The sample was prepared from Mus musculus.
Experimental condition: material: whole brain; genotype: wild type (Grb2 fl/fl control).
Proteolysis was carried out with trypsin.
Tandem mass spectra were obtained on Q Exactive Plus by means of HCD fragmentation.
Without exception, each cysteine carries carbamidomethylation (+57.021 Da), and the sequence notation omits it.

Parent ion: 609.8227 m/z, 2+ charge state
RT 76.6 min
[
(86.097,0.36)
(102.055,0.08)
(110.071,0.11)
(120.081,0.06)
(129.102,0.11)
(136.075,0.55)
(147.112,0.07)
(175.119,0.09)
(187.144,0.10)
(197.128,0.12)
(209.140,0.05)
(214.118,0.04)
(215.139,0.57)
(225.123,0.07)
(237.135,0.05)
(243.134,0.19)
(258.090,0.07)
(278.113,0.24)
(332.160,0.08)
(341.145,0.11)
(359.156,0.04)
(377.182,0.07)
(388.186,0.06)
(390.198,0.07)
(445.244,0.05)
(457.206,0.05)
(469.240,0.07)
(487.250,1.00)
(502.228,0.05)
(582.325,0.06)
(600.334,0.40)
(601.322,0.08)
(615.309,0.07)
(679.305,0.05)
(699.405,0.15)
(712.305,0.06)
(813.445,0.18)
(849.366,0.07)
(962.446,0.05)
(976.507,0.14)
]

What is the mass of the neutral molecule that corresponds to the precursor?
By the relation M = (m/z − 1.00728) × 2, M is 1217.631 Da.

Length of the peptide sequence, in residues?
Peptide length = 11 residues.

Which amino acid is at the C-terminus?
That is lysine (K).

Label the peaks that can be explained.
86.097 = imm(L/I); 102.055 = a1; 129.102 = y1-H2O; 136.075 = imm(Y); 147.112 = y1; 214.118 = internal NV; 215.139 = a2; 225.123 = b2-H2O; 243.134 = b2; 278.113 = internal YN; 341.145 = internal PGGE; 377.182 = internal YNV; 388.186 = b3-H2O; 390.198 = y4; 469.240 = y5-H2O; 487.250 = y5; 502.228 = b4-H2O; 582.325 = y6-H2O; 600.334 = y6; 699.405 = y7; 813.445 = y8; 976.507 = y9

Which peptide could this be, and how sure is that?
ELYNVLPGGEK
How sure: confident

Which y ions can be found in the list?
y1, y4, y5, y6, y7, y8 and y9.